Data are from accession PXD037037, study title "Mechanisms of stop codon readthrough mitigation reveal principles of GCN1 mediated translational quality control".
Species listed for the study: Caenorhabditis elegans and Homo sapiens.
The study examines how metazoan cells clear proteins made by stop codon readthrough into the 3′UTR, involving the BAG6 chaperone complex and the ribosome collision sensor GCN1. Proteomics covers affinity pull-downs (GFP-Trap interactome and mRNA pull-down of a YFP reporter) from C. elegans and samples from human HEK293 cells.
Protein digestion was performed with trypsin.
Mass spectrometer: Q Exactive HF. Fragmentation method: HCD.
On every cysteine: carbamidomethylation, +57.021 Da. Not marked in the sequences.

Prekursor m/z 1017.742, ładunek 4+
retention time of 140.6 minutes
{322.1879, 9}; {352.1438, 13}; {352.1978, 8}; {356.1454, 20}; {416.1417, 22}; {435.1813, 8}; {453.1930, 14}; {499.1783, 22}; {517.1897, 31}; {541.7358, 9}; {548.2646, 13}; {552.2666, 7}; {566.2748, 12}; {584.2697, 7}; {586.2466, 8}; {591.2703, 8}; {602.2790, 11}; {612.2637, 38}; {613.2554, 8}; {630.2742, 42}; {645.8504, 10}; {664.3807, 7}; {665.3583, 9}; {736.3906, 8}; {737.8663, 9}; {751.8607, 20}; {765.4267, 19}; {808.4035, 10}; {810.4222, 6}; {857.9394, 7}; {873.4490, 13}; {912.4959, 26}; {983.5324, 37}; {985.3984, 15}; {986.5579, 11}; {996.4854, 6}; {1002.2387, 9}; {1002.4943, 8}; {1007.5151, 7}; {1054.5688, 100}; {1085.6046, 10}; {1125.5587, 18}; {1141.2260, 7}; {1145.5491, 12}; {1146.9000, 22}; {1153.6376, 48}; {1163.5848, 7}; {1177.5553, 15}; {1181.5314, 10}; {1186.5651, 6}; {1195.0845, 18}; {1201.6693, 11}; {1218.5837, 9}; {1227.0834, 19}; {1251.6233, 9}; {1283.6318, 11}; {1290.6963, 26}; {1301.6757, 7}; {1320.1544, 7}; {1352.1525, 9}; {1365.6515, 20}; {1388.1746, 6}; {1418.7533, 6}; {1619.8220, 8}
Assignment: M[Oxidation]MHTIPEEPVLAHIVSQM[Oxidation]ENESNQHVAAFTYNVLR
ID confidence: tentative
Other possibilities: MM[Oxidation]HTIPEEPVLAHIVSQM[Oxidation]ENESNQHVAAFTYNVLR, speculative
The peaks do not settle the modification site.
Fragment matches (best match):
| m/z | ion |
|---|---|
| 322.1879 | int LAH |
| 352.1438 | b3-CH4SO |
| 352.1978 | int HTI |
| 356.1454 | int PEE |
| 416.1417 | b3 |
| 453.1930 | b4-CH4SO |
| 499.1783 | b4-H2O |
| 517.1897 | b4 |
| 541.7358 | b9^2+ |
| 552.2666 | int PEEPV |
| 566.2748 | b5-CH4SO |
| 591.2703 | b10^2+ |
| 602.2790 | a5 |
| 612.2637 | b5-H2O |
| 630.2742 | b5 |
| 645.8504 | y11^2+ |
| 664.3807 | y5 |
| 751.8607 | b13^2+ |
| 765.4267 | y6 |
| 808.4035 | b14^2+ |
| 810.4222 | y14^2+ |
| 857.9394 | b15^2+ |
| 912.4959 | y7 |
| 983.5324 | y8 |
| 996.4854 | y17^2+ |
| 1054.5688 | y9 |
| 1145.5491 | y20-CH4SO^2+ |
| 1146.9000 | y30^3+ |
| 1153.6376 | y10 |
| 1177.5553 | y20^2+ |
| 1181.5314 | b10 |
| 1195.0845 | y21-CH4SO^2+ |
| 1227.0834 | y21^2+ |
| 1251.6233 | y22-CH4SO^2+ |
| 1283.6318 | y22^2+ |
| 1290.6963 | y11 |
| 1320.1544 | y23-CH4SO^2+ |
| 1352.1525 | y23^2+ |
| 1365.6515 | b12 |
| 1418.7533 | y12 |
| 1619.8220 | y14 |